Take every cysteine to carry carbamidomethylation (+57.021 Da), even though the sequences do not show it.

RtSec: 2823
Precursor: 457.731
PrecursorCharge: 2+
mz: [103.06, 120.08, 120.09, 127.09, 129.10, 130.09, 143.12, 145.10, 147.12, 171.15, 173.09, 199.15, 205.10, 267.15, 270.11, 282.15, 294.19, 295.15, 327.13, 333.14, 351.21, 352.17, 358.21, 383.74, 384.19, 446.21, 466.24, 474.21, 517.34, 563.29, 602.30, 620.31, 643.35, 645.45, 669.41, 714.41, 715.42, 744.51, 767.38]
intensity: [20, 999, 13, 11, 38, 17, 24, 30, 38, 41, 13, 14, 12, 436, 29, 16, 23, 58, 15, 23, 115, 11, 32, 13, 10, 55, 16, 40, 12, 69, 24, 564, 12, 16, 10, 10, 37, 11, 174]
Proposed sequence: FFGPDGFK
Estimated probability: 0.99
Chemical formula: C46H59N9O11
Monoisotopic mass: 913.4334 Da
Bonds covered: 7 of 7
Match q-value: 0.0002
Protein match: Phosphoglucosamine mutase (glmM, A0A1D2JTH2)
Taxon: Brochothrix thermosphacta
Precursor neutral mass: 913.447 Da
Order taken from the database: none
Assigned peaks: y1 = 147.12 | y2 = 294.19 | y3 = 351.21 | y4 = 466.24 | y5 = 563.29 | y5^2 = 282.15 | y6 = 620.31 | y7 = 767.38 | y7^2 = 384.19 | b2 = 295.15 | b3 = 352.17 | y1-18 = 129.10 | y1-17 = 130.09 | y6-18 = 602.30 | a2 = 267.15 | int. FG = 205.10 | int. GPD = 270.11 | int. GPDG = 327.13 | imm. F = 120.08

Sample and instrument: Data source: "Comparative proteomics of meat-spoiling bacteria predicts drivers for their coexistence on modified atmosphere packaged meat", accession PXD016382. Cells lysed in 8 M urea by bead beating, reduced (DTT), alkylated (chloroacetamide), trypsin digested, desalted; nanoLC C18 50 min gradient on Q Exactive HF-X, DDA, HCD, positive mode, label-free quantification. Sample details: material: bacterial cells; medium: meat simulation medium; time: exponential growth phase. The protease here was trypsin. Mass spectrometer: Q Exactive HF-X. Fragmentation method: HCD.